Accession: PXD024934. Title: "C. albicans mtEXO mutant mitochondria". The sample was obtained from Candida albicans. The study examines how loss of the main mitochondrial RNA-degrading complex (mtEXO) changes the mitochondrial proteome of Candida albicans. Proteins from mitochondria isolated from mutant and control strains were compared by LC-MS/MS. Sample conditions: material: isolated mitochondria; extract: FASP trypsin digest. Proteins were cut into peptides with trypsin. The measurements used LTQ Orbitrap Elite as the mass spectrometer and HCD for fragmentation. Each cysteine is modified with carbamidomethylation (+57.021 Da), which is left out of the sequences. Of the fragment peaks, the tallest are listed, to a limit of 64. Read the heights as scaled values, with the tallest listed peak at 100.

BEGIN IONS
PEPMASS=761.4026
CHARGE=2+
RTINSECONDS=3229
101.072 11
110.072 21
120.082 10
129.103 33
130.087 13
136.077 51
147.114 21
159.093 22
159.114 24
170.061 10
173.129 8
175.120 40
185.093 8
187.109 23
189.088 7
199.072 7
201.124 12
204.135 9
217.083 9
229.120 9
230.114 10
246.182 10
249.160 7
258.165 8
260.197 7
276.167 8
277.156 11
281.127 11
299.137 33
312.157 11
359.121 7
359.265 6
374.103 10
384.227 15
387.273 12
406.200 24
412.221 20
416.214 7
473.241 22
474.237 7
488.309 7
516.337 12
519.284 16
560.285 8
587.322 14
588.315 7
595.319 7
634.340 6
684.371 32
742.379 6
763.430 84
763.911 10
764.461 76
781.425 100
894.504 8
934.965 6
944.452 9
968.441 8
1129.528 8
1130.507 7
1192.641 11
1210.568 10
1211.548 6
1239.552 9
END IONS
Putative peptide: DTLPSNLPPPQQSK
How sure: 99%
Could also be: none
Precursor error: +4.7 ppm; Explained intensity: 35%; Cleavages seen: 7 of 13; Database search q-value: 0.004; Taxon: Candida albicans; Observed mass: 1520.791 Da
Labelled peaks: 147.114: y1 +K | 587.322: y5 | 684.371: y6 +P | 781.425: y7 +P | 894.504: y8 +L | 1192.641: y11 +PSN | 217.083: b2 +DT | 129.103: y1-H2O | 130.087: y1-NH3 | 473.241: y4-NH3 | 588.315: y11-NH3^2+ | 199.072: b2-H2O | 312.157: b3-H2O | 189.088: a2 | 281.127: PSN-H2O internal | 299.137: PSN internal | 412.221: LPSN internal | 101.072: Q immonium